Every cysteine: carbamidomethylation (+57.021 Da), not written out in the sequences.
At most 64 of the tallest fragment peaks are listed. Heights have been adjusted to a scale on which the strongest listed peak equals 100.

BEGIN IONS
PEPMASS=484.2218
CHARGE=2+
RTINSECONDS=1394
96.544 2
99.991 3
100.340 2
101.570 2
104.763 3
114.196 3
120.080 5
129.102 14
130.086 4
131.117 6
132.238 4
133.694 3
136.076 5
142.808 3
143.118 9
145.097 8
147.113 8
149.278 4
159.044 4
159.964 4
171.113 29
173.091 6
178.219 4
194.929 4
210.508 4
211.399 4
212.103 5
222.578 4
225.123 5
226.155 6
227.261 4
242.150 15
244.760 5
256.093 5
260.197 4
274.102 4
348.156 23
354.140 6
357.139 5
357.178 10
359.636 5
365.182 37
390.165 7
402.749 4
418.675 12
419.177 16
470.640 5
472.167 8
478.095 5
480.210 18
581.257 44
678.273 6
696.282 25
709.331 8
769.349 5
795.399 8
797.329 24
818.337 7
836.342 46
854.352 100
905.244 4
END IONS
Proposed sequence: IGTDTDW(diox)K
Assignment confidence: 90%
Monoisotopic mass: 966.4294 Da
Bond coverage: 7 of 7
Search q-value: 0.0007
Source protein: Regulator of chromosome condensation, RCC1 (Fjoh_1189, A5FKP6)
Stretches of unproven order: none
Fragment matches:
ion	m/z
y1+	147.113
y2+	365.182
y3+	480.210
y4+	581.257
y5+	696.282
y6+	797.329
y7+	854.352
b2+	171.113
y1-H2O+	129.102
y1-NH3+	130.086
y2-NH3+	348.156
y5-H2O+	678.273
y6-H2O++	390.165
y7-H2O+	836.342
y7-H2O++	418.675
a2+	143.118
internal GTD-H2O	256.093
internal GTD	274.102

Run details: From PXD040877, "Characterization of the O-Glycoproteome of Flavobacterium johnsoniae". Sampled organism(s): Flavobacterium johnsoniae UW101. The peptides result from digestion with trypsin. The instrument was Orbitrap Fusion Lumos.